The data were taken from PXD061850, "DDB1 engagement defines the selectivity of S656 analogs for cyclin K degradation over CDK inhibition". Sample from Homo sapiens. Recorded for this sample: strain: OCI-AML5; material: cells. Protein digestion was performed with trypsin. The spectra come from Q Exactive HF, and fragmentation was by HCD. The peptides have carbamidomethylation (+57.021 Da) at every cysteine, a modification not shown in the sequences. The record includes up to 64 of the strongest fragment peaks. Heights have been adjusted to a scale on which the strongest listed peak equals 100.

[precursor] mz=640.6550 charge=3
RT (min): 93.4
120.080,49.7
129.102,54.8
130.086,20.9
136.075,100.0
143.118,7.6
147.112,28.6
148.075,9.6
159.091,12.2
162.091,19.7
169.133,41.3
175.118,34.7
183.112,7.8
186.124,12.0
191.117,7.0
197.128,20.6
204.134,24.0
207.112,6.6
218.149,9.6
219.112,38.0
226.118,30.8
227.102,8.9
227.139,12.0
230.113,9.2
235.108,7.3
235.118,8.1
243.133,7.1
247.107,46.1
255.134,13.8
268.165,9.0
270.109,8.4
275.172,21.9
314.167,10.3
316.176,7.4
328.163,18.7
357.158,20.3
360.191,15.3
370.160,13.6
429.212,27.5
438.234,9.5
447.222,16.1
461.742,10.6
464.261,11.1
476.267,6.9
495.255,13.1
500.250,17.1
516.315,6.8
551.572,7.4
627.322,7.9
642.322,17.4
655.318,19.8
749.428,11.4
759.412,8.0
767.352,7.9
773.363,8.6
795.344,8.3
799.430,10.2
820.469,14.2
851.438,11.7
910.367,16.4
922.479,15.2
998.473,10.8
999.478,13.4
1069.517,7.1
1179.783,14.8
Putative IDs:
1. (+26)-YGLSAHPVAPQMFGYAGK [0.90]
PTMs: an acetaldehyde adduct on the N-terminus | Explained intensity: 73% | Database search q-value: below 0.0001 | Taxon: Homo sapiens | Residues the ladder does not order: Y1-G2, A5-H6, P7-V8, P10-Q11
Assigned peaks:
136.075  imm(Y)
129.102  y1-H2O
120.080  imm(F)
247.107  b2
169.133  internal PV-CO
219.112  a2
226.118  internal PQ
147.112  y1
429.212  b4-H2O
204.134  y2
275.172  y3
130.086  y1-NH3
197.128  internal PV
357.158  internal PQM
655.318  b6
162.091  a1
328.163  b6++
642.322  y6
500.250  b5-H2O
447.222  b4
360.191  b3
922.479  b9
999.478  y9 iso1
495.255  y5
186.124  y2-H2O
851.438  b8
998.473  y9
461.742  b9++
438.234  y4
268.165  internal PVA
773.363  y7
235.118  internal HP
627.322  a6
235.108  internal YA
1069.517  y10
207.112  internal YA-CO